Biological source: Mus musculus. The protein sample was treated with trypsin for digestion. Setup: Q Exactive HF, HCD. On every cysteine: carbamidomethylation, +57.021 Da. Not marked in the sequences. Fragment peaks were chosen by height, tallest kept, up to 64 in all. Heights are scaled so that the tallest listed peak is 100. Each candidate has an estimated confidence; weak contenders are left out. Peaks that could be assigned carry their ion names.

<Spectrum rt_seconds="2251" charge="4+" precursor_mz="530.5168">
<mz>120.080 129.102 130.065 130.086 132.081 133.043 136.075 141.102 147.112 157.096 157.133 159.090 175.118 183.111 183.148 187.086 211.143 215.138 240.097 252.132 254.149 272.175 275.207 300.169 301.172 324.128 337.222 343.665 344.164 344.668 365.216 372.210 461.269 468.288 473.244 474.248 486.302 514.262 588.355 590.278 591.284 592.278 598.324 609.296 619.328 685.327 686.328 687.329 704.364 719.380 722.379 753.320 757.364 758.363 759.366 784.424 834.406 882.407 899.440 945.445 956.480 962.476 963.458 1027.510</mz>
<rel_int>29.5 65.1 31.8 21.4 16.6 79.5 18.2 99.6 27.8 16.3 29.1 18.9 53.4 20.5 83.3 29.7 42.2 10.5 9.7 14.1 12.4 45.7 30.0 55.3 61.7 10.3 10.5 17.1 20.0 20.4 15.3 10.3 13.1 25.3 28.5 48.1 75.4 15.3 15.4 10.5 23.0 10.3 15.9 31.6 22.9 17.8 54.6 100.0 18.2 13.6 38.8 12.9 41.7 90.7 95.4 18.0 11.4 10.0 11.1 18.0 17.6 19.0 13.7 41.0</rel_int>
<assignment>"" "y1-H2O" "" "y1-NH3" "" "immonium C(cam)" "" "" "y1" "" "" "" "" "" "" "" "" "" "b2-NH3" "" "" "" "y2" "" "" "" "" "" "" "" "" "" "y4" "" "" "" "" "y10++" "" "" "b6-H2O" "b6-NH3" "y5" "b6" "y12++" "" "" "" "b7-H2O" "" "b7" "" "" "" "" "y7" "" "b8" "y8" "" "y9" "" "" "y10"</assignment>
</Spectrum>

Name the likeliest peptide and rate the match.
* QQTPPGLCPLAGN[+0.9840]SVHADKK: 0.98

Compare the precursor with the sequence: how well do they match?
Calculated m/z: 530.5205; error: -6.9 ppm.